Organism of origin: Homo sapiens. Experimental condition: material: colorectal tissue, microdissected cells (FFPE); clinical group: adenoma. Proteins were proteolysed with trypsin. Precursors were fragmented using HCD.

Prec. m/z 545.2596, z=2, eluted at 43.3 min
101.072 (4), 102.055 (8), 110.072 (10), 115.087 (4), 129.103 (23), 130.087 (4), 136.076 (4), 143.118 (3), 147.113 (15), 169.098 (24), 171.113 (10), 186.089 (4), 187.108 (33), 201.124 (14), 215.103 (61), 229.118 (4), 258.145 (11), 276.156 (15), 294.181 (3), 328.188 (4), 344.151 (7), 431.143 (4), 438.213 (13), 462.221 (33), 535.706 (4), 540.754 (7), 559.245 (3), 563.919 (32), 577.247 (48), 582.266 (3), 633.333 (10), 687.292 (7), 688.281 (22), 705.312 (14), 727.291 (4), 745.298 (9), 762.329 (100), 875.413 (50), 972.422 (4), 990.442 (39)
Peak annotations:
y1 +K 147.11
y2 +E 276.16
y4 +GE 462.22
y5 +N[Deamidated] 577.25
y6 +Q 705.31
y7 +G 762.33
y8 +L 875.41
y8++ 438.21
y9 +D 990.44
b2 +VD 215.10
b3 +L 328.19
y1-H2O 129.10
y1-NH3 130.09
y2-H2O 258.15
y6-H2O 687.29
y6-NH3 688.28
y6-H2O++ 344.15
y7-NH3 745.30
y9-H2O 972.42
a2 187.11
int LG-CO 143.12
int LG 171.11
int GQ 186.09
int DL-CO 201.12
int DL 229.12
int N[Deamidated]GEE 431.14
immonium Q 101.07
immonium E 102.06
Top candidate: VDLGQN[Deamidated]GEEK - very strong, 99%
Formula: C44H72N12O20
Mass error: +5.6 ppm
Matched intensity: 84%
Cleavages seen: 8 of 9
Organism: Homo sapiens
Observed mass: 1088.505 Da
Residues the ladder does not order: G7-E8